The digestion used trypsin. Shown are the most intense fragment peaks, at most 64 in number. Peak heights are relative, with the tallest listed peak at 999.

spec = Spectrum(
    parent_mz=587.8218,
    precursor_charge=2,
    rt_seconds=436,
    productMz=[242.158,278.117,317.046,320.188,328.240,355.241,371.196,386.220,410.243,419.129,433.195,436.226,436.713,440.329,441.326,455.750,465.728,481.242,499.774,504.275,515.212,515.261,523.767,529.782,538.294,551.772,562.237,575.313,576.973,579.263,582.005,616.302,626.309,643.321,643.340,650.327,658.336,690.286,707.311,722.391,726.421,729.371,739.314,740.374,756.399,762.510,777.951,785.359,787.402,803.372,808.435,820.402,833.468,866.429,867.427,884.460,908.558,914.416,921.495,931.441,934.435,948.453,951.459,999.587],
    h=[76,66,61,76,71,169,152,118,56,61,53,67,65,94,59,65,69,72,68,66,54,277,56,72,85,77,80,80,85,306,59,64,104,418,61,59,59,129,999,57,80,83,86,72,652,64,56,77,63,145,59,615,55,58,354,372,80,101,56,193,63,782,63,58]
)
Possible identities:
1. LLQLQEQM(+15.99)R, 90%
Modified residues: oxidation on M8
Chemical formula: C49H87N15O16S
Theoretical neutral mass: 1173.6176 Da
Precursor mass error: +9.7 ppm
Observed mass: 1173.629 Da
Order not shown by the fragments: E6-R9
Peaks accounted for: {"y7-H2O++": 465.728, "y4-CH4SO": 515.261, "y4-NH3": 562.237, "y4": 579.263, "y5-NH3": 690.286, "y5": 707.311, "y6-CH4SO": 756.399, "y6-NH3": 803.372, "y6": 820.402, "y7-CH4SO": 884.460, "y7-NH3": 931.441, "y7": 948.453}